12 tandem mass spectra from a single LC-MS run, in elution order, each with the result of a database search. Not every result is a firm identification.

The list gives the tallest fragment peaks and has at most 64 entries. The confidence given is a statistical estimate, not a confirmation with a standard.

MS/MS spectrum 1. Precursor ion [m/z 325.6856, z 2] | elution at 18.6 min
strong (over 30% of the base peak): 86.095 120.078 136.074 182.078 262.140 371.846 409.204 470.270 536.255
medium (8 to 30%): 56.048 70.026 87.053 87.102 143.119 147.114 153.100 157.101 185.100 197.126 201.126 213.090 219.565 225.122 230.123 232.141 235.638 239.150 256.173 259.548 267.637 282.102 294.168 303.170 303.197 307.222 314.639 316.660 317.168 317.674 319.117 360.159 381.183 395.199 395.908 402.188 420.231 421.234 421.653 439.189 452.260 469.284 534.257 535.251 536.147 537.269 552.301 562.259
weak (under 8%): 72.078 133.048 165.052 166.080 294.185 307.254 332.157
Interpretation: unknown
Observed mass: 649.357 Da

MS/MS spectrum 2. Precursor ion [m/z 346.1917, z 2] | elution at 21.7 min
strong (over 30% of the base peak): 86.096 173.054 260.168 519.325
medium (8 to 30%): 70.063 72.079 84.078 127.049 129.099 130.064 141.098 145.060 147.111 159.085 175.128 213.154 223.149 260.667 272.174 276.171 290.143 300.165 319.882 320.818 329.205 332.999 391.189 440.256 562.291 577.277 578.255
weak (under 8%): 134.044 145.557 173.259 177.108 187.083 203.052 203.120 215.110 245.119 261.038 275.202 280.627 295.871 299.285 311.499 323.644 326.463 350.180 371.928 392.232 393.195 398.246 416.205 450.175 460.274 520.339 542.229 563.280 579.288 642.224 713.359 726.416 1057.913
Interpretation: no peptide assigned
Observed mass: 690.369 Da

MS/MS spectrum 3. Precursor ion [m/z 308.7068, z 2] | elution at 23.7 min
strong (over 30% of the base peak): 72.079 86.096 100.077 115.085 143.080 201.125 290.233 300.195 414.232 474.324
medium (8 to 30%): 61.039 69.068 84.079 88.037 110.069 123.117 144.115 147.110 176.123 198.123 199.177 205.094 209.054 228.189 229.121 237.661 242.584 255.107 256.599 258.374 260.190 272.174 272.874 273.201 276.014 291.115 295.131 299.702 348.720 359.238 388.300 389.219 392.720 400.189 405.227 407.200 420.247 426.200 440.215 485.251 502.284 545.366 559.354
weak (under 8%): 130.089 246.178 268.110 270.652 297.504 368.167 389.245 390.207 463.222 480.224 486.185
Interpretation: unassigned
Observed mass: 615.399 Da

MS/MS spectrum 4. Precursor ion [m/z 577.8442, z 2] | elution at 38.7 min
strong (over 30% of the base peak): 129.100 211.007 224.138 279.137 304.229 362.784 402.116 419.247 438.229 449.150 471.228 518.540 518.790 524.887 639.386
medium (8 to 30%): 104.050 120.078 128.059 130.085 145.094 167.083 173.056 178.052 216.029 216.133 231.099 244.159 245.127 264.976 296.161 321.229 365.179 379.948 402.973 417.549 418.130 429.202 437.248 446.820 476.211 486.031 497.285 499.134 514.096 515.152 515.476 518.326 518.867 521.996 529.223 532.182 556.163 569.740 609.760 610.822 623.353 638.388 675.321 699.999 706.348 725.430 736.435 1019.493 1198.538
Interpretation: none found
Observed mass: 1153.674 Da

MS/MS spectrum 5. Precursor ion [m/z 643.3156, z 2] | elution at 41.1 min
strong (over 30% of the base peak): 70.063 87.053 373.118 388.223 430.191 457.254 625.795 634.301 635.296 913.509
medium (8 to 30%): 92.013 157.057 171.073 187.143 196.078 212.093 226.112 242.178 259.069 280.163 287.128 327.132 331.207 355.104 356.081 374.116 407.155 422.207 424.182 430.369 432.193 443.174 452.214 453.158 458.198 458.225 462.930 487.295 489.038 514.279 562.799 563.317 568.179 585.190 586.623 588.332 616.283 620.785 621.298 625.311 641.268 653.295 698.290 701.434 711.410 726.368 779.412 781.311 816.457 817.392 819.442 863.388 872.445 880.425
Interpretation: none found
Observed mass: 1284.617 Da

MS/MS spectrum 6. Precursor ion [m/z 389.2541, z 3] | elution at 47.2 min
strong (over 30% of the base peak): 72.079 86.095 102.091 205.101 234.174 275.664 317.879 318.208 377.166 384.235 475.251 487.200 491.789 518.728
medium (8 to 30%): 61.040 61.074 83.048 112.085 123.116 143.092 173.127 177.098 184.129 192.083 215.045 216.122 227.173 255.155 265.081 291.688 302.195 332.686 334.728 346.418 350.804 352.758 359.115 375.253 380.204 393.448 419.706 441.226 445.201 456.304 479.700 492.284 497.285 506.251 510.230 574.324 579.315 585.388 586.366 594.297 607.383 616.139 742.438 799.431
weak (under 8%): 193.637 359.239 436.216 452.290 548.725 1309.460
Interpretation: none found
Observed mass: 1164.740 Da

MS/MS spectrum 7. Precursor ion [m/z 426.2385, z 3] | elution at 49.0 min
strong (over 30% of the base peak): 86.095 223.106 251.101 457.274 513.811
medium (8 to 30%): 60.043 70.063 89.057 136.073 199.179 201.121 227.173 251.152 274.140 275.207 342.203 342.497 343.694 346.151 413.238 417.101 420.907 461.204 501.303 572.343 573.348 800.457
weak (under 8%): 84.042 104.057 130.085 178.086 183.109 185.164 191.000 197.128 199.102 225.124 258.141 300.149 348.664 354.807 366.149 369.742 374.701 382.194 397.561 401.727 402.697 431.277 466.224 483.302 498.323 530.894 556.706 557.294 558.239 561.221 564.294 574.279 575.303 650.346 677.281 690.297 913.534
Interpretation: SYILDIAPEKK
Probability correct: 90%
Monoisotopic mass: 1275.7075 Da
Error: -10.8 ppm
Observed mass: 1275.694 Da
Ion assignments:
275.207: y2 +KK
501.303: y4 +PE
251.152: y4²⁺
572.343: y5 +A
800.457: y7 +DI
913.534: y8 +L
457.274: y8²⁺
513.811: y9²⁺ +I
251.101: b2 +SY
130.085: y1-NH3
483.302: y4-H2O
574.279: b5-H2O
557.294: b10-NH3²⁺
60.043: a1
223.106: a2
199.179: IL-CO internal
227.173: IL internal
342.203: ILD internal
413.238: LDIA internal
70.063: immonium P
86.095: immonium L/I
136.073: immonium Y

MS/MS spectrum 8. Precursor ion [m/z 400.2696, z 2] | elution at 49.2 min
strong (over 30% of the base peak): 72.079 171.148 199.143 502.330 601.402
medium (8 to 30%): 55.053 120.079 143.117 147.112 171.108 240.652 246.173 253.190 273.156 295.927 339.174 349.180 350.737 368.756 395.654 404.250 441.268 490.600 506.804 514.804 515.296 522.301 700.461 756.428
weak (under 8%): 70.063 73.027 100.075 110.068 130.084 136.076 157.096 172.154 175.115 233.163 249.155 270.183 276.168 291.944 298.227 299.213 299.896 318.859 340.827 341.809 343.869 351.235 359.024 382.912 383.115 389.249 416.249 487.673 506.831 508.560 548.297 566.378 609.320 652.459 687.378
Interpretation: VVVLTLR
Probability correct: 50%
Observed mass: 798.525 Da
Ion assignments:
175.115: y1 +R
389.249: y3 +TL
502.330: y4 +L
601.402: y5 +V
700.461: y6 +V
350.737: y6²⁺
199.143: b2 +VV
171.148: a2
72.079: immonium V

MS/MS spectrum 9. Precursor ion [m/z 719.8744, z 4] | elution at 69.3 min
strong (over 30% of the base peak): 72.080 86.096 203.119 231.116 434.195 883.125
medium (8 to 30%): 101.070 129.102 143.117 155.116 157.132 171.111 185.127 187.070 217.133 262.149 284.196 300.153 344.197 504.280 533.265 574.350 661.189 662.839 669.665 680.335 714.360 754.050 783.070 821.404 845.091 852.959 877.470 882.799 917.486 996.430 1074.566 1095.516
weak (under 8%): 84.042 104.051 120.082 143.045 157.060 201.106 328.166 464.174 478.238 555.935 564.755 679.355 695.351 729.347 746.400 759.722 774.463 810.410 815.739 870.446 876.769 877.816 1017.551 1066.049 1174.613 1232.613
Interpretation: no peptide assigned
Observed mass: 2875.468 Da

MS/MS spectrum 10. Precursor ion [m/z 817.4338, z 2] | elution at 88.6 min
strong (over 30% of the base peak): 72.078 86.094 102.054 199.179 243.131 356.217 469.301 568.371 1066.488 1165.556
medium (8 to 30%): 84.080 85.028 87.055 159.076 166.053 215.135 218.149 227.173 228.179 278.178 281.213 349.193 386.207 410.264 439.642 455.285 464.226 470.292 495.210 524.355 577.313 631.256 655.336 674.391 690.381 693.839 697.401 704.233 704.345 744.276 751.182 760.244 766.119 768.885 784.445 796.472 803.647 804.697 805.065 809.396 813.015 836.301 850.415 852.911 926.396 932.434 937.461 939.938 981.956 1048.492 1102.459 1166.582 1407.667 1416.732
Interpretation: not identified
Observed mass: 1632.853 Da

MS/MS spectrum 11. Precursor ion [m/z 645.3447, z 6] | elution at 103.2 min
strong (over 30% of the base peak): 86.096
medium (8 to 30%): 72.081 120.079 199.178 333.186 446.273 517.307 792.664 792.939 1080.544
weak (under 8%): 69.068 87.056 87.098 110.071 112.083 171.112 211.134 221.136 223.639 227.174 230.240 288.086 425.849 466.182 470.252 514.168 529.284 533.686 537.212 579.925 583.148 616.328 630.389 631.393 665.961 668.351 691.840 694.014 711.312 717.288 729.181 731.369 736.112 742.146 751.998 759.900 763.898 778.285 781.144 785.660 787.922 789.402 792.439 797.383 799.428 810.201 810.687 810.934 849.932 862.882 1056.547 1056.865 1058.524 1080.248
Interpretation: LIYRPDNGEILGVHIFGLHAADLIHEASNAIALGTR
Probability correct: 60%
Observed mass: 3866.025 Da
Ion assignments:
333.186: y3 +GTR
446.273: y4 +L
223.639: y4²⁺
517.307: y5 +A
630.389: y6 +I
227.174: b2 +LI
1058.524: b9
668.351: y13-NH3²⁺
1080.544: y21-NH3²⁺
199.178: a2
171.112: LG internal
72.081: immonium V
86.096: immonium L/I
87.056: immonium N
110.071: immonium H
120.079: immonium F

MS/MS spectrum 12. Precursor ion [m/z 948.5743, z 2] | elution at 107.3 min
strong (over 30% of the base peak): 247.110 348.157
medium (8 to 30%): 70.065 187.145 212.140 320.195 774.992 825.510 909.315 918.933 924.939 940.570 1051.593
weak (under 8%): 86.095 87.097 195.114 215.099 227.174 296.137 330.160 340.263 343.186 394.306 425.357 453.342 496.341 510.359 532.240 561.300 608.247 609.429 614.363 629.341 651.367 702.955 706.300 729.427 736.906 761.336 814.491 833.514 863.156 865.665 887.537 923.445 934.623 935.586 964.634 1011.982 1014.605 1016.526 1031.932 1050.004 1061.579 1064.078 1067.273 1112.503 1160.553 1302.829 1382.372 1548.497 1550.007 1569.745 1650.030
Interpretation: none found
Observed mass: 1895.134 Da

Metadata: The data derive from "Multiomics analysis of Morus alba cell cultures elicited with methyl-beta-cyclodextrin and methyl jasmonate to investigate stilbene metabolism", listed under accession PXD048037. In terms of species, the sample is from Morus alba. Sample details: material: suspension culture cells; extract: total protein, phenol extraction, tryptic digest; time: 24 h. Digestion of the proteins employed trypsin. Acquisition details: instrument 6550 iFunnel Q-TOF LC/MS, fragmentation CID.